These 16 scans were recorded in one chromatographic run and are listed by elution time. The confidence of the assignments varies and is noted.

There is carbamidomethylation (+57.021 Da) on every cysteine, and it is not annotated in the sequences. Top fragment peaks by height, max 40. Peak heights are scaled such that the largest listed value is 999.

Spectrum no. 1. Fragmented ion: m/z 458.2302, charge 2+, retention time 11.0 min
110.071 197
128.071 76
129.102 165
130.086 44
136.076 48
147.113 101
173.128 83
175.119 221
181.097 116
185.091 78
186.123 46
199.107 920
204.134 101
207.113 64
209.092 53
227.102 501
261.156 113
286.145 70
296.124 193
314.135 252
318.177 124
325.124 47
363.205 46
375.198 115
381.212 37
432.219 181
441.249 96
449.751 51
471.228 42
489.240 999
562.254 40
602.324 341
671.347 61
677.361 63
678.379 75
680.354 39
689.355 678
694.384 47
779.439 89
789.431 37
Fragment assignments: 147.113 y1 +K, 204.134 y2 +G, 261.156 y3 +G, 318.177 y4 +G, 375.198 y5 +G, 432.219 y6 +G, 489.240 y7 +G, 602.324 y8 +L, 689.355 y9 +S, 227.102 b2 +[+26.0157]-EA, 314.135 b3 +S, 129.102 y1-18, 130.086 y1-17, 186.123 y2-18, 671.347 y9-18, 209.092 b2-18, 296.124 b3-18, 128.071 a1, 199.107 a2
Call: [+26.0157]-EASLGGGGGGK
Chance of being right: 0.85
Competing matches: another sequence or form, 0.15
Share of listed intensity explained: 76%
Bond coverage: 9 of 10

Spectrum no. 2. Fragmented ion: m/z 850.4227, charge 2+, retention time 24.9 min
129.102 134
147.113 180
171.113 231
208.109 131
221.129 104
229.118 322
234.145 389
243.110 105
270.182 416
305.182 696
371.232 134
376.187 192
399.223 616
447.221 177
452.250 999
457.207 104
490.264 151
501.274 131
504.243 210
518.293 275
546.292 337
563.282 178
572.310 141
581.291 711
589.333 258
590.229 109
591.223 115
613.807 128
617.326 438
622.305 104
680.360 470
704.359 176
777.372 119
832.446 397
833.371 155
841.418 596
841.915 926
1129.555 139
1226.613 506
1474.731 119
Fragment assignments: 147.113 y1 +K, 1129.555 y10, 1226.613 y11 +P, 613.807 y11^2, 1474.731 y13 +FT, 129.102 y1-18, 208.109 b2-18, 457.207 b4-17, 841.418 precursor-18^2, 841.915 precursor-17^2
Call: QPFTPPPGPEQQQVK plus a sodium ion in place of a proton (+21.982 Da), site not determined
Chance of being right: 0.40
Competing matches: another sequence or form, 0.60

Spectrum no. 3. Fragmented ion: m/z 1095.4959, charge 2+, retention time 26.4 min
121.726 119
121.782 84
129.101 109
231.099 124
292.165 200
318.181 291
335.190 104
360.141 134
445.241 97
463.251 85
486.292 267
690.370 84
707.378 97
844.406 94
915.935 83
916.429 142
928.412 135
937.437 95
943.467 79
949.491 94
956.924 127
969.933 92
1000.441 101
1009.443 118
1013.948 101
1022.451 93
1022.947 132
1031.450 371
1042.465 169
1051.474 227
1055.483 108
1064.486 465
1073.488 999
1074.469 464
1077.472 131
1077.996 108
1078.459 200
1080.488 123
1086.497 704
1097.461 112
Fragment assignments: 335.190 y3 +TSK, 463.251 y4 +Q, 707.378 y6 +MI, 915.935 y16^2, 231.099 b2 +TE, 360.141 b3 +E, 844.406 b7, 943.467 b8 +V, 928.412 b16^2, 1022.451 b18^2 +TS, 129.101 y1-18, 445.241 y4-18, 969.933 b17-18^2, 1013.948 b18-17^2, 1086.497 precursor-18^2, 1022.947 b18^2 13C
Call: TEELNKEVASNTEMIQTSK + a calcium ion in place of two protons (+37.947 Da) (site open)
Chance of being right: 0.40
Competing matches: another sequence or form, 0.60

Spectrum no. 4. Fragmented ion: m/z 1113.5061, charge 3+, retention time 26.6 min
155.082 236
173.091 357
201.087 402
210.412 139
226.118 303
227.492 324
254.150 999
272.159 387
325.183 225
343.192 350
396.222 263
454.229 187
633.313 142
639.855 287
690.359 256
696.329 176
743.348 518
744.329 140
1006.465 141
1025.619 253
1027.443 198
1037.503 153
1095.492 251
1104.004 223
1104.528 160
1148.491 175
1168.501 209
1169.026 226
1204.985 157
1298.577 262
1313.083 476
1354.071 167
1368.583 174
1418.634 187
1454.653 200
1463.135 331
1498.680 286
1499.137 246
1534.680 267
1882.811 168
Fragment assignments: 743.348 y7, 1313.083 y25^2, 1463.135 y28^2 +GDQ, 173.091 b2 +AT, 272.159 b3 +V, 343.192 b4 +A, 1298.577 b26^2, 201.087 y2-18, 1368.583 y14-17, 155.082 b2-18, 254.150 b3-18, 325.183 b4-18, 396.222 b5-18, 696.329 b8-18, 1169.026 b23-17^2, 226.118 QP internal, 454.229 PQVE internal
Call: ATVAAGDQPADAEMRDEPKN[+0.9840]DVAGGQPQVEAEA
Chance of being right: 0.35
Competing matches: another sequence or form, 0.65

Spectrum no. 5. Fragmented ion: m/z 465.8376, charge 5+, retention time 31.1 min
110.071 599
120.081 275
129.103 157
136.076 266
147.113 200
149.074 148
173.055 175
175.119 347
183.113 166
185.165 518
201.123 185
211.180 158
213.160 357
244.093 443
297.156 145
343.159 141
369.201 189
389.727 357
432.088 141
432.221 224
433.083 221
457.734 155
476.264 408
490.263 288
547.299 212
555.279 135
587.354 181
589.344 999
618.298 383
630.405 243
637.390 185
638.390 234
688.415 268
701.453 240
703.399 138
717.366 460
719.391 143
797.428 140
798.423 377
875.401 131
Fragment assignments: 175.119 y1 +R, 369.201 y3 +HG, 875.401 y7, 432.221 y18^5, 297.156 b3 +PAQ, 547.299 b5 +LH, 110.071 imm. H, 120.081 imm. F
Call: PAQLHIGFQALHHFCAQHGR
Chance of being right: 0.50
Competing matches: another sequence or form, 0.50

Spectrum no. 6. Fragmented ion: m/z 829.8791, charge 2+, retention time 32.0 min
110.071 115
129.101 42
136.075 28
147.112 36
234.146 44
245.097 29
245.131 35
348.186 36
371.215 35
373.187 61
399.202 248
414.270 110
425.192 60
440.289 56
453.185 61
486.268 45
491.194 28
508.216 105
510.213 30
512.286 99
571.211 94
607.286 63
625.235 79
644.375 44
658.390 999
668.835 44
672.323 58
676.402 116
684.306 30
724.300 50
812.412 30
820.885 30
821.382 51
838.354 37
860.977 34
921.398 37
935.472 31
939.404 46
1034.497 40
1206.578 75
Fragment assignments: 147.112 y1 +K, 234.146 y2 +S, 348.186 y3 +N, 508.216 y4 +C, 607.286 y5 +V, 935.472 y8 +NTI, 1206.578 y11 +GDV, 672.323 y12^2 +H, 453.185 b4, 510.213 b5 +G, 625.235 b6 +D, 724.300 b7 +V, 838.354 b8 +N, 939.404 b9 +T, 129.101 y1-18, 491.194 y4-17, 921.398 b9-18, 425.192 a4, 820.885 precursor-18^2, 821.382 precursor-17^2, 373.187 IVC internal, 110.071 imm. H
Call: FN[-17.0265]AHGDVNTIVCNSK
Chance of being right: 0.70
Competing matches: another sequence or form, 0.30

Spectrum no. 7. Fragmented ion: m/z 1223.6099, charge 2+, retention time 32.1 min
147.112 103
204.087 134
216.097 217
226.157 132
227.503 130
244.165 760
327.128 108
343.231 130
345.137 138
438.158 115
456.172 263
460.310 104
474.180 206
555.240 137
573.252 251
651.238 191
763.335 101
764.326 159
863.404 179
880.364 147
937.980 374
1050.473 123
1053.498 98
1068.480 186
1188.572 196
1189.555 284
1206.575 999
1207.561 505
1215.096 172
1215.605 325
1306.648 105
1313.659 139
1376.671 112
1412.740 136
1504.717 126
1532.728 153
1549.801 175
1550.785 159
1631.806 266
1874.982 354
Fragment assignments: 147.112 y1 +K, 244.165 y2 +P, 343.231 y3 +V, 1313.659 y11, 1412.740 y12 +V, 1549.801 y13 +H, 1874.982 y16 +PEV, 937.980 y16^2, 345.137 b3 +QES, 1631.806 b14, 327.128 b3-18, 456.172 b4-17, 555.240 b5-17, 1215.096 precursor-17^2, 1215.605 precursor-17^2 13C
Call: QESQVPEVHVELQQQESQVPK
Chance of being right: 0.90
Elemental formula: C104H168N30O38
Share of listed intensity explained: 41%
Bond coverage: 9 of 20
Termini: one end was not made by the enzyme

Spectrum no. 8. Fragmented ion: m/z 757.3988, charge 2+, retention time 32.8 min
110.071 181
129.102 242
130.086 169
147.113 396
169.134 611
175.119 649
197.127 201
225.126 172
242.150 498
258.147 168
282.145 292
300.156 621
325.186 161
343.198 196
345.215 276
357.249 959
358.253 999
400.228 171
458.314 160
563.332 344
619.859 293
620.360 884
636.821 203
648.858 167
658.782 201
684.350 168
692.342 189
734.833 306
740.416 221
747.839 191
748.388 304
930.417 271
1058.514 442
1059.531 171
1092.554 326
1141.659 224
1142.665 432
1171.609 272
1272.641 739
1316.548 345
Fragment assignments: 147.113 y1 +K, 930.417 y7, 1058.514 y8 +K, 1272.641 y10 +TL, 636.821 y10^2, 242.150 b2 +LQ, 343.198 b3 +T, 1092.554 b9, 684.350 b11^2 +FQ, 129.102 y1-18, 130.086 y1-17, 258.147 y2-17, 692.342 y11-17^2, 225.126 b2-17, 325.186 b3-18, 748.388 precursor-18^2
Call: LQTLKEELDFQK and a sodium ion in place of a proton (+21.982 Da), position not fixed by the fragments
Chance of being right: 0.90

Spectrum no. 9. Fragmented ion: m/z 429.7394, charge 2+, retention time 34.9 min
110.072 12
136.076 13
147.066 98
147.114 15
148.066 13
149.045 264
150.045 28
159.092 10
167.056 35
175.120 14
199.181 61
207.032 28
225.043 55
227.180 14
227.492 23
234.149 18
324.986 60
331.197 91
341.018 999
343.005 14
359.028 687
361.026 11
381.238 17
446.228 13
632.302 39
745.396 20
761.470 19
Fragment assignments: 147.114 y1 +K, 234.149 y2 +S, 331.197 y3 +P, 446.228 y4 +D, 632.302 y5 +W, 745.396 y6 +L, 227.180 b2 +LL, 199.181 a2, 159.092 imm. W
Call: LLWDPSK
Chance of being right: 0.90
Elemental formula: C41H63N9O11
Share of listed intensity explained: 11%
Bond coverage: 6 of 6
Termini: one end was not made by the enzyme

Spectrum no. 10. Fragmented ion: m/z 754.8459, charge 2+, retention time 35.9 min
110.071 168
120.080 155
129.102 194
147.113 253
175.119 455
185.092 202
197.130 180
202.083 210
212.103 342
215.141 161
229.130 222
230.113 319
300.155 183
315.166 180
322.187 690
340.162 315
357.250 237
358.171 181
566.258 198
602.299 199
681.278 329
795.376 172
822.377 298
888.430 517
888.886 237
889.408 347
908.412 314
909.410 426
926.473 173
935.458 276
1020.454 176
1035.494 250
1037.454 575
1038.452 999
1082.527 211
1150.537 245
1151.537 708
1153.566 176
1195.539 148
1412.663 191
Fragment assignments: 175.119 y1 +R, 322.187 y2 +F, 566.258 y4 +ED, 681.278 y5 +D, 909.410 y7 +N[+0.9840]I, 1038.452 y8 +E, 1151.537 y9 +I, 230.113 b3 +AGT, 358.171 b4 +Q, 212.103 b3-18, 340.162 b4-18, 120.080 imm. F
Call: AGTQIEN[+0.9840]IDEDFR
Chance of being right: 0.60
Competing matches: AGTQIENIDEDFR selected as M+1, 0.20; another sequence or form, 0.20
The 1 Da shift has two readings: isotope or deamidation.

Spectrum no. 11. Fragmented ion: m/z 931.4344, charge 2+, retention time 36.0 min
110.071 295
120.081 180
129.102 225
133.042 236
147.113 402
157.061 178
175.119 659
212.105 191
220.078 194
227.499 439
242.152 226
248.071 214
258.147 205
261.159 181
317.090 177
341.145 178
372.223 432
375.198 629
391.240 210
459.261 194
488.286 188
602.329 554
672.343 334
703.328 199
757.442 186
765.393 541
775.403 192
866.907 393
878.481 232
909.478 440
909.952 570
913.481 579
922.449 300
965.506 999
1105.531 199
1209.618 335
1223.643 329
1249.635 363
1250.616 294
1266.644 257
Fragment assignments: 147.113 y1 +K, 261.159 y2 +N, 375.198 y4 +GG, 488.286 y5 +L, 602.329 y6 +N, 765.393 y7 +Y, 878.481 y8 +L, 965.506 y9 +S, 248.071 b2 +CS, 129.102 y1-18, 317.090 b3-18, 133.042 a1, 220.078 a2, 120.081 imm. F
Call: CSSGGFGSRSLYNLGGNK selected as M+1
Chance of being right: 0.99
Elemental formula: C77H121N25O27S
Share of listed intensity explained: 38%
Bond coverage: 9 of 17

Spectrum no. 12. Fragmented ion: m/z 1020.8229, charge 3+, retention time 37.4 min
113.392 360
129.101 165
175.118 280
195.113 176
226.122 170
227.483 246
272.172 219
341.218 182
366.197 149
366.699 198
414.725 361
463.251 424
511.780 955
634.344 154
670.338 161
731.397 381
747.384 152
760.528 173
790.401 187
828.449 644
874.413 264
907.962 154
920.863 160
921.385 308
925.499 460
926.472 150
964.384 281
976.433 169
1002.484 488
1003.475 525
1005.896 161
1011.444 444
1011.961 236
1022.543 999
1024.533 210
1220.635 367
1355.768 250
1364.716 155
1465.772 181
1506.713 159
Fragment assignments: 175.118 y1 +R, 634.344 y5, 731.397 y6 +P, 366.197 y6^2, 828.449 y7 +P, 414.725 y7^2, 925.499 y8 +P, 463.251 y8^2, 1022.543 y9 +P, 511.780 y9^2, 1220.635 y11 +PT, 1364.716 y13 +GS, 1465.772 y14 +T, 195.113 PP internal
Call: GTSTDYGTLNEN[+0.9840]LDLTGSPTPPPPPPHQR
Chance of being right: 0.40
Competing matches: GTSTDYGTLN[+0.9840]ENLDLTGSPTPPPPPPHQR, 0.35; GTSTDYGTLNENLDLTGSPTPPPPPPHQR selected as M+1, 0.15
The 1 Da shift has two readings: isotope or deamidation.

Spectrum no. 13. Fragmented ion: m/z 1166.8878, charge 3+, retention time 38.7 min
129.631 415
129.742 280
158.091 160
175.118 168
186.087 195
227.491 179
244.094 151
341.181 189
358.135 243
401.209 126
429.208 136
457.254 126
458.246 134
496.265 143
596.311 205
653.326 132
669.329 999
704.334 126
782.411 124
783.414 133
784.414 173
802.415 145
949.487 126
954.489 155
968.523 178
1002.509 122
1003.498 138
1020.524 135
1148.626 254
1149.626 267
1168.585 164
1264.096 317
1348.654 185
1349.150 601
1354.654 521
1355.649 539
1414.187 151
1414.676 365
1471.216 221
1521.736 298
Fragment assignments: 175.118 y1 +R, 401.209 y3 +PE, 669.329 y6 +PGN, 968.523 y9 +LSV, 1354.654 y13, 1264.096 y24^2, 1349.150 y26^2 +GI, 1414.676 y27^2 +M, 1471.216 y28^2 +L, 1521.736 y29^2 +T, 186.087 b2 +NA, 358.135 b4 +DG, 653.326 b7-18, 954.489 b10-18, 1355.649 b14-17, 158.091 a2, 244.094 DQ internal, 341.181 N[+0.9840]KP internal
Call: NADGVTLMGINQTGDQASQN[+0.9840]KPSSDLSVPGNPER
Chance of being right: 0.35
Competing matches: NADGVTLMGIN[+0.9840]QTGDQASQNKPSSDLSVPGNPER, 0.35; NADGVTLMGINQTGDQASQ[+0.9840]NKPSSDLSVPGNPER, 0.05; NADGVTLMGINQTGDQ[+0.9840]ASQNKPSSDLSVPGNPER, 0.05; another sequence or form, 0.20
The site of the modification is ambiguous.

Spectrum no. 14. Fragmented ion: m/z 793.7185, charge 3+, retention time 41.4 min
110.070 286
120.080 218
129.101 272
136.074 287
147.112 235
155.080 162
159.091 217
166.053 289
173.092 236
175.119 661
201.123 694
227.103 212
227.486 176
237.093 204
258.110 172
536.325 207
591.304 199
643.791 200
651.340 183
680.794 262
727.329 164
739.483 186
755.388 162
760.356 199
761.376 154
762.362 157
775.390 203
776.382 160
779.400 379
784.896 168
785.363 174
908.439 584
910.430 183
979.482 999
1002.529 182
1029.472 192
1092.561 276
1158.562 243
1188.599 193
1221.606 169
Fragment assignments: 175.119 y1 +R, 536.325 y4 +TFL, 651.340 y5 +D, 779.400 y6 +Q, 908.439 y7 +E, 979.482 y8 +A, 1092.561 y9 +L, 1221.606 y10 +E, 173.092 b2 +AT, 643.791 b12^2, 155.080 b2-18, 727.329 b14-17^2, 258.110 EQ internal, 110.070 imm. H, 120.080 imm. F
Call: ATGRGEHFTAQ[+0.9840]ELAEQDTFLR selected as M+1
Chance of being right: 0.80
Competing matches: ATGRGEHFTAQELAEQDTFLR selected as M+2, 0.10
The 1 Da shift has two readings: isotope or deamidation.

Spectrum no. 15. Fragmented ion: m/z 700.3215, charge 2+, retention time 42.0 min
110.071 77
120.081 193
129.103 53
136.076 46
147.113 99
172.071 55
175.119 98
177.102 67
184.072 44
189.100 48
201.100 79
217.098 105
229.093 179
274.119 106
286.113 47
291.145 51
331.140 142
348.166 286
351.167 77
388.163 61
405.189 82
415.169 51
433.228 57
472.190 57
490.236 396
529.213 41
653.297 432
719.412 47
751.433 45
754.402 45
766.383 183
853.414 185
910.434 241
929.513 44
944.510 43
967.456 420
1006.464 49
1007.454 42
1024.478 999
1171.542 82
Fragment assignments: 175.119 y1 +R, 490.236 y6, 653.297 y7 +Y, 766.383 y8 +L, 853.414 y9 +S, 910.434 y10 +G, 967.456 y11 +G, 1024.478 y12 +G, 1171.542 y13 +F, 172.071 b3 +GGG, 229.093 b4 +G, 1006.464 y12-18, 1007.454 y12-17, 415.169 b6-18, 472.190 b7-18, 529.213 b8-18, 120.081 imm. F, 136.076 imm. Y
Call: GGGGFGGGSLYGGGGSR
Chance of being right: 0.99
Elemental formula: C58H86N20O21
Share of listed intensity explained: 69%
Bond coverage: 10 of 16
Termini: one end was not made by the enzyme

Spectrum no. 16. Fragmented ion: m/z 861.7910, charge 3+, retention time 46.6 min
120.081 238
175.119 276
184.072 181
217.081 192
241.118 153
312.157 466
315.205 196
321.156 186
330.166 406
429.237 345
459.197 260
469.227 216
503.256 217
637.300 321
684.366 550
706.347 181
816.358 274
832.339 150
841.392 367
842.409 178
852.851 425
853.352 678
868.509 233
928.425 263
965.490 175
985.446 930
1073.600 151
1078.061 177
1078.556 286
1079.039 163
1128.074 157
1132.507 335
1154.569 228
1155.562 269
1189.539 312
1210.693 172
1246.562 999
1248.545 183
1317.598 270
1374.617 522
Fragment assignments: 315.205 y3 +PAK, 684.366 y7, 217.081 b2 +DT, 330.166 b3 +I, 429.237 b4 +V, 1078.061 b20^2, 312.157 b3-18, 1078.556 b20^2 13C
Call: DTIVLLCKPEPELNAAIPSANPAK, carrying a sodium ion in place of a proton (+21.982 Da) at an undetermined site
Chance of being right: 0.40
Competing matches: another sequence or form, 0.60

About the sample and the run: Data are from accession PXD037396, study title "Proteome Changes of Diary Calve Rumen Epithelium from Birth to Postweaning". The sample was prepared from Bos taurus. The sample: strain: Holstein; material: rumen epithelium. Protease for the digest: trypsin. Instrument: Q Exactive HF; fragmentation: HCD.